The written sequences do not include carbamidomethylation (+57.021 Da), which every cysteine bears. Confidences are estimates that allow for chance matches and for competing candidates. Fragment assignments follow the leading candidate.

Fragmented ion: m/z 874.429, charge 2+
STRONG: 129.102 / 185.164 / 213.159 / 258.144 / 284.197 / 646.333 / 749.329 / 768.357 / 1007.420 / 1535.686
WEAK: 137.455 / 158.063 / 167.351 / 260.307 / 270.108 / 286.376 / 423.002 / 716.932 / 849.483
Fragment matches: 749.329 (y6) | 1007.420 (y8 +EE) | 1535.686 (y13) | 768.357 (y13(2+)) | 213.159 (b2 +LV) | 284.197 (b3 +A) | 129.102 (y1-H2O) | 258.144 (y2-H2O) | 185.164 (a2)
ID: LVAESLKEESQEEEK
Assignment confidence: good, 90%
Alternative assignments: none close
Modifications: none | Molecular formula: C73H122N18O31 | Calculated monoisotopic mass: 1746.8523 Da | Matched intensity: 48% | Backbone bonds with an ion: 4 of 14 | From protein: Anoctamin (Ano10, A0ABK0LE79) | Position in protein: 798-812 | Measured neutral mass: 1746.843 Da | Order taken from the database: L1-V2, E4-K7, S10-K15

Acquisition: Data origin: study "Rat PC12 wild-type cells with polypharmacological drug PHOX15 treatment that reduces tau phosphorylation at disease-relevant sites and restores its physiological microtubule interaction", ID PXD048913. The sample was taken from Rattus norvegicus. Protein digestion was performed with trypsin. The peptides were measured on Q Exactive.